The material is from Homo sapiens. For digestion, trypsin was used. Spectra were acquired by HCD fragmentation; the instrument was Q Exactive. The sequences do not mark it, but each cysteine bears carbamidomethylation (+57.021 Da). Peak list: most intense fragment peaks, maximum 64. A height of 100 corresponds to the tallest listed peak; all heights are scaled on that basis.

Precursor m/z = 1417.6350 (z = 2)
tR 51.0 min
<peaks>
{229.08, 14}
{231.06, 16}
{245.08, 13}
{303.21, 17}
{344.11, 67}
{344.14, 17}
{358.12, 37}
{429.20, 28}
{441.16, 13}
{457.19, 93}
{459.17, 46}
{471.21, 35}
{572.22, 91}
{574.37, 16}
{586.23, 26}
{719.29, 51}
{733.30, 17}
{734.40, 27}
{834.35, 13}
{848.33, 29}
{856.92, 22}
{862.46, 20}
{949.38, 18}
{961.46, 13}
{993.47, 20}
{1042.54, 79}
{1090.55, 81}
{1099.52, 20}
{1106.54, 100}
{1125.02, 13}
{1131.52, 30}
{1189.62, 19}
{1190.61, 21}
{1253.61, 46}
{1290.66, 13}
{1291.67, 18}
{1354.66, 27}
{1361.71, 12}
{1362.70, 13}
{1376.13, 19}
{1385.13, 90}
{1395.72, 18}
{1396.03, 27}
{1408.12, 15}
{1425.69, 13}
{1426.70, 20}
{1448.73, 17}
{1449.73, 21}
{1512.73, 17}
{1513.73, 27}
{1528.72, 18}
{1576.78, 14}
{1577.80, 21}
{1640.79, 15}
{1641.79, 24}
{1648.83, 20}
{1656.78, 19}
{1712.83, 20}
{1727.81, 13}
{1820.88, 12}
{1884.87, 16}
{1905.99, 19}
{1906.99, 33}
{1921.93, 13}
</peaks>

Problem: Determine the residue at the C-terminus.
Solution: Lysine, written K.

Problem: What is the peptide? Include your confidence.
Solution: (+42.01)-ADEIDFTTGDAGASSTYPMQCSALRK
Confidence: confident, 99%

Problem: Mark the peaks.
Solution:
303.21	y2
574.37	y5
734.40	y6
862.46	y7
1090.55	y9
1253.61	y10
1354.66	y11
1528.72	y13
1656.78	y15
1727.81	y16
1125.02	y21++
229.08	b2
358.12	b3
471.21	b4
586.23	b5
733.30	b6
834.35	b7